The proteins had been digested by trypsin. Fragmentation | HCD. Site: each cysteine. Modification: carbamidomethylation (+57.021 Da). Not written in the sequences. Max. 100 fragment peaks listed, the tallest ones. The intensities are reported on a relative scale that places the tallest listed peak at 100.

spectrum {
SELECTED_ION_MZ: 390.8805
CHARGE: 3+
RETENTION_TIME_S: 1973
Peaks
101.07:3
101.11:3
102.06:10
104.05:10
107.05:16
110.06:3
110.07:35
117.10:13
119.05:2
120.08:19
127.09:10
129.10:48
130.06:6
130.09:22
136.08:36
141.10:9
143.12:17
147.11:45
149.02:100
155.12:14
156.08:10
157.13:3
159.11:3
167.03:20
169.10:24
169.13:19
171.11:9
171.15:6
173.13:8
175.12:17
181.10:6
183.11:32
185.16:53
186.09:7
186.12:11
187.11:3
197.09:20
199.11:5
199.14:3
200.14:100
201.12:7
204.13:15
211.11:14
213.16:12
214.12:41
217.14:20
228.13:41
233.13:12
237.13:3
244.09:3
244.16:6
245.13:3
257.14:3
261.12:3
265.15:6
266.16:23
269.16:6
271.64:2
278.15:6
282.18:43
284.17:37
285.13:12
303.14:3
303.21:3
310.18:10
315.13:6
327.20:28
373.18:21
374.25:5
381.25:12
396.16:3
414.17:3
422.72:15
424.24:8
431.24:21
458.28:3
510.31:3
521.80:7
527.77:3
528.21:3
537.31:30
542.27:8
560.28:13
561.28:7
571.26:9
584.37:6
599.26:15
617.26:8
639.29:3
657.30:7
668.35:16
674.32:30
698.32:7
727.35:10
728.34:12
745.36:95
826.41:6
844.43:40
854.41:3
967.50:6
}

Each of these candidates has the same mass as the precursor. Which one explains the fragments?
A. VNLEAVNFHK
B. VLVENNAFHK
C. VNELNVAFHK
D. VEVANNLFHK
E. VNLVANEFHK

E
Matched b and y ions stand at 7 for A, 4 for B, 4 for C, 3 for D and 11 for E.

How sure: very high, 99%
Assigned peaks:
  101.11 Imm-K
  102.06 Imm-E
  110.07 Imm-H
  120.08 Imm-F
  129.10 y1-H2O
  130.09 y1-NH3
  147.11 y1
  186.12 a2
  197.09 b2-NH3
  214.12 b2
  266.16 y2-H2O
  271.64 y4-H2O++
  284.17 y2
  310.18 b3-NH3
  315.13 internal ANE
  327.20 b3
  373.18 y6++
  396.16 internal EFH-H2O
  414.17 internal EFH
  422.72 y7++
  431.24 y3
  527.77 y9-NH3++
  542.27 y4-H2O
  560.28 y4
  657.30 y5-NH3
  674.32 y5
  727.35 y6-H2O
  728.34 y6-NH3
  745.36 y6
  826.41 y7-H2O
  844.43 y7